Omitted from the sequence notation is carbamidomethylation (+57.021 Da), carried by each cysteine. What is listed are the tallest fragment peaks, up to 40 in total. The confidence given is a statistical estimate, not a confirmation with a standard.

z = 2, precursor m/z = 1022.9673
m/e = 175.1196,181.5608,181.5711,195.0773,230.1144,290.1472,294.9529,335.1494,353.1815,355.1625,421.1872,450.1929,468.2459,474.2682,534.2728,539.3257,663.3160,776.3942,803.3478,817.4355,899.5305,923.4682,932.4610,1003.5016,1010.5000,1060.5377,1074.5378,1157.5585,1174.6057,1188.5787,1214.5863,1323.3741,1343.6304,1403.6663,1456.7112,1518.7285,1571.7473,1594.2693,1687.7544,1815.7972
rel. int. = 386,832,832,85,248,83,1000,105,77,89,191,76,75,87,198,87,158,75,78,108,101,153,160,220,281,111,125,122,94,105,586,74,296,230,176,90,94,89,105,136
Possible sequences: {"TQEDDLEGFSFLEIMDR": 0.99}
Mods: none | Molecular formula: C88H133N21O33S | Error: +5.1 ppm | Bond coverage: 14 of 16 | Order taken from the database: T1-Q2, E3-D4
Annotated peaks: y1 175.1196 | b2 230.1144 | y2 290.1472 | y3 421.1872 | y4 534.2728 | y5 663.3160 | y6 776.3942 | y7 923.4682 | y8 1010.5000 | y9 1157.5585 | y10 1214.5863 | y11 1343.6304 | y12 1456.7112 | y13 1571.7473 | y15 1815.7972

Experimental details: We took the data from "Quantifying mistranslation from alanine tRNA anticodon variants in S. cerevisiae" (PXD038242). Sample: Saccharomyces cerevisiae. The sample: material: cells; medium: medium lacking leucine and uracil. Enzymatic digestion was performed using trypsin. Recorded with HCD fragmentation (instrument: Orbitrap Eclipse).